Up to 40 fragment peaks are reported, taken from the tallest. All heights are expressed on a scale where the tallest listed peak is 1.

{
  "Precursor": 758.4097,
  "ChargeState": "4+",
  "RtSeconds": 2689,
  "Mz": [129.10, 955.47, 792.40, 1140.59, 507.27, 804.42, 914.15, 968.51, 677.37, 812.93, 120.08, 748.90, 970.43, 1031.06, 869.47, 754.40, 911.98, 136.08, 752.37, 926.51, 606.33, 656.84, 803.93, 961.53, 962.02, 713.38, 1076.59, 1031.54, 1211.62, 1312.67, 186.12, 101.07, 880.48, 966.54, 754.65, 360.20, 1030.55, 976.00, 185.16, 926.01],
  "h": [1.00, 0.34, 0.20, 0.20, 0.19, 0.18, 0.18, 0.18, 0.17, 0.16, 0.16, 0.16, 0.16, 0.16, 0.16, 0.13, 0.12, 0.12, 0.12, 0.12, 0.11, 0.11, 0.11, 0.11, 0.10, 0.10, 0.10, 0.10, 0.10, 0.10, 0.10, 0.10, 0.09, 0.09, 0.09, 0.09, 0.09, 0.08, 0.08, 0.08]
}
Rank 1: KYTDIMKTQALIQALTAGKYDAVFGGAR, almost certain, 99%
Modifications: none; Chemical formula: C136H220N36O40S; Mass error: +2.9 ppm; Share of listed intensity explained: 52%; Species: Akkermansia muciniphila; Precursor neutral mass: 3029.610 Da
Peaks accounted for:
immonium Q 101.07
immonium F 120.08
immonium Y 136.08
int(GK) 186.12
y4 360.20
y5 507.27
y13²⁺ 656.84
y7 677.37
y14²⁺ 713.38
y15²⁺ 748.90
b6 752.37
y8 792.40
y16-NH3²⁺ 804.42
y16²⁺ 812.93
y17²⁺ 869.47
y18²⁺ 926.01
y18²⁺ isotope 926.51
y9 955.47
y19²⁺ 961.53
y11 1140.59
y12 1211.62
y13 1312.67

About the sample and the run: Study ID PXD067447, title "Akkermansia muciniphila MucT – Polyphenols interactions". The sample is from Akkermansia muciniphila ATCC BAA-835. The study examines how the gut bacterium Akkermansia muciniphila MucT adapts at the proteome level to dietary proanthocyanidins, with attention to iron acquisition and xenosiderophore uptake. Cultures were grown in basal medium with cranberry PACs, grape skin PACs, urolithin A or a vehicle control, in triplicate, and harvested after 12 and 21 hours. The sample: strain: MucT (ATCC BAA-835); material: cells; medium: basal medium; treatment: vehicle control; time: 21 h. Protein digestion was performed with trypsin. Run on Orbitrap Exploris 480, fragmented with HCD.